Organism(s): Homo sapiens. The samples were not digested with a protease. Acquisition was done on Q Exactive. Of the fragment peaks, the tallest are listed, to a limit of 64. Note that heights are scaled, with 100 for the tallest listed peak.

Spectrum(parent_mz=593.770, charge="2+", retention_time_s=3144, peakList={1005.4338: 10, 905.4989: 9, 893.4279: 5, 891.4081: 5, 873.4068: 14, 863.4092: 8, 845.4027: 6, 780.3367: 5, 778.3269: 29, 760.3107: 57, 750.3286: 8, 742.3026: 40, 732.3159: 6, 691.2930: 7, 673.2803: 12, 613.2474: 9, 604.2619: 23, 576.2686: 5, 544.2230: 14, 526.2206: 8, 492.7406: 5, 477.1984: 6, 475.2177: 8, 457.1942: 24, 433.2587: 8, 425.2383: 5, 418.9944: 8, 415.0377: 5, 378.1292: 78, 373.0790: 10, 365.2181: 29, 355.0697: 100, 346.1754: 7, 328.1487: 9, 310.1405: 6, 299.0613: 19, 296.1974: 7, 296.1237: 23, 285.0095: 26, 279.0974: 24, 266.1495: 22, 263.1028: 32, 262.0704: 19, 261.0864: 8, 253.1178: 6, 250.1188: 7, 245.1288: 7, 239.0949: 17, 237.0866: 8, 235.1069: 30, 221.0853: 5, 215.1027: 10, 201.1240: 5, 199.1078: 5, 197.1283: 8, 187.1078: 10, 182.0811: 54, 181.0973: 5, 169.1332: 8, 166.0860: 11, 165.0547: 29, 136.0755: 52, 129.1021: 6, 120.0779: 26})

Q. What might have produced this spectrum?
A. {"FPTEESSINY": "99%"}

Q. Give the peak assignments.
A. 760.3107 -> b7-H2O+; 182.0811 -> y1+; 136.0755 -> imm(Y); 778.3269 -> b7+; 457.1942 -> internal PTEE; 279.0974 -> y2-NH3+; 296.1237 -> y2+; 604.2619 -> b5+; 544.2230 -> internal PTEES; 673.2803 -> b6-H2O+; 328.1487 -> internal PTE; 863.4092 -> a8+; 750.3286 -> a7+; 475.2177 -> b4+; 691.2930 -> b6+; 245.1288 -> b2+; 346.1754 -> b3+; 310.1405 -> internal PTE-H2O; 891.4081 -> b8+; 576.2686 -> a5+

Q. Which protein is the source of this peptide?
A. RanBP2-like and GRIP domain-containing protein 3 (RGPD3, A6NKT7), residues 1625 to 1634 (not unique: other genes encoding it, 3).

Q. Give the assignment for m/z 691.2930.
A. m/z: 691.2930 | Ion: b6+ | Description: the first 6 residues (FPTEES), charge 1+